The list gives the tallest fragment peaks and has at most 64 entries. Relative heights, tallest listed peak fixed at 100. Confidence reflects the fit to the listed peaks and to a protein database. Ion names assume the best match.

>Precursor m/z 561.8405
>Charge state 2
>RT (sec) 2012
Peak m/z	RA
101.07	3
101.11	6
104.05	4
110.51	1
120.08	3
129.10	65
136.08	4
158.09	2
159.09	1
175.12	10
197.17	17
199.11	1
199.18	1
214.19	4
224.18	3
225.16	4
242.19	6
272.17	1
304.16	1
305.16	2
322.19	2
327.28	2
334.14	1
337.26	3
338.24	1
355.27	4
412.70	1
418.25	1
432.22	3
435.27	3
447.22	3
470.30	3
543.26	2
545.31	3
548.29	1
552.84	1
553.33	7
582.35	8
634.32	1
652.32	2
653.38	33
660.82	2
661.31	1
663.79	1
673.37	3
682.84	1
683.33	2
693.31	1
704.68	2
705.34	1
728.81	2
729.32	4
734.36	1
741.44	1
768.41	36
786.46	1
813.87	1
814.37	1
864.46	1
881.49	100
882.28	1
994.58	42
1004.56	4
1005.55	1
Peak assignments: {"y1 +R": 175.12, "y2 +F": 322.19, "y3 +L": 435.27, "y4 +F": 582.35, "y5 +A": 653.38, "y6 +D": 768.41, "y7 +L": 881.49, "y8 +I": 994.58, "b2 +KI": 242.19, "b3 +L": 355.27, "b4 +D": 470.30, "y1-NH3": 158.09, "y2-NH3": 305.16, "y3-NH3": 418.25, "b2-H2O": 224.18, "b2-NH3": 225.16, "b3-H2O": 337.26, "b3-NH3": 338.24, "a1": 101.11, "a2": 214.19, "a3": 327.28, "p-H2O++": 552.84, "p-NH3++": 553.33, "int DAF": 334.14, "int LDAF": 447.22, "immonium F": 120.08}
Peptide matches:
- KILDAFLFR (very strong, 99%)
Modifications: none
Molecular formula: C55H87N13O12
Error: +6.0 ppm
Explained intensity: 66%
Bonds covered: 8 of 8
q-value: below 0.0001
Protein: Nitroreductase family protein (DVU_3136, Q726H2)
Residues: 4-12
Species: Nitratidesulfovibrio vulgaris
Order taken from the database: none

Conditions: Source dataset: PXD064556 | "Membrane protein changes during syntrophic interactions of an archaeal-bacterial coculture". The study's record names Nitratidesulfovibrio vulgaris str. Hildenborough and Methanococcus maripaludis S2. Conditions of this sample: material: whole cells; medium: CCMA medium, anaerobic, 37 °C; time: stationary phase. Digestion enzyme: trypsin. Fragmentation: HCD; instrument: Orbitrap Exploris 480.